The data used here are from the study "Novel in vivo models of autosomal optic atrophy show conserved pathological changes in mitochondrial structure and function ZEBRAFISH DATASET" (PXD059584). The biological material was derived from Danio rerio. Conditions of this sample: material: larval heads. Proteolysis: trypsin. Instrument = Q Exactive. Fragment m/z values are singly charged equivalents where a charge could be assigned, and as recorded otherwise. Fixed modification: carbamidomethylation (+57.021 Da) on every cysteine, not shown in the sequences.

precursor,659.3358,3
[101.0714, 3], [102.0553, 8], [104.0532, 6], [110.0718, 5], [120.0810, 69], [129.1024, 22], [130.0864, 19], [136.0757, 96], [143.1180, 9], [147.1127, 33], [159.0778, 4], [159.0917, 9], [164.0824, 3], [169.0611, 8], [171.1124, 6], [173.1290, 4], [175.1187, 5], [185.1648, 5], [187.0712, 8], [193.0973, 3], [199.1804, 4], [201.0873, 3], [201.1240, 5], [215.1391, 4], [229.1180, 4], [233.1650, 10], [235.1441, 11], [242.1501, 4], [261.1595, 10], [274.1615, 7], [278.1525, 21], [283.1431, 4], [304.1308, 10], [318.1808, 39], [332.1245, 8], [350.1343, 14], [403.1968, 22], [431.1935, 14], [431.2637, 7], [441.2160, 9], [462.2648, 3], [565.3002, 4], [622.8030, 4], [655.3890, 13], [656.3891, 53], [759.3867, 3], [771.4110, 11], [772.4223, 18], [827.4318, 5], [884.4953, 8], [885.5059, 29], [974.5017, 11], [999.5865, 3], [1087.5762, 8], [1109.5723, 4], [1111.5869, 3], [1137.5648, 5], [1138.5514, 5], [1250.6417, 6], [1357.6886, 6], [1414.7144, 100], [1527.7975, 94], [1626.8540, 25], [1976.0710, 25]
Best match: EGYVLGLDRLSNAFYMK (99%)
Modifications: none
Monoisotopic mass: 1974.9873 Da
Precursor error: -0.9 ppm
Explained intensity: 61%
Backbone bonds with an ion: 10 of 16
Taxon: Danio rerio
Precursor neutral mass: 1974.986 Da
Residues whose order the peaks leave open: E1-G2, R9-F14
Explained peaks:
1414.7144 → y12
136.0757 → imm Y
1527.7975 → y13
120.0810 → imm F
147.1127 → y1
1626.8540 → y14
129.1024 → y1-H2O
278.1525 → y2
130.0864 → y1-NH3
431.1935 → b4-H2O
350.1343 → b3
441.2160 → y3
143.1180 → int LG-CO
332.1245 → b3-H2O
187.0712 → b2
169.0611 → b2-H2O
102.0553 → a1
1357.6886 → y11
171.1124 → int LG
104.0532 → imm M
201.1240 → int LS
173.1290 → int LS-CO
565.3002 → y9++
622.8030 → y10++
159.0778 → a2
229.1180 → int LD
759.3867 → b14-H2O++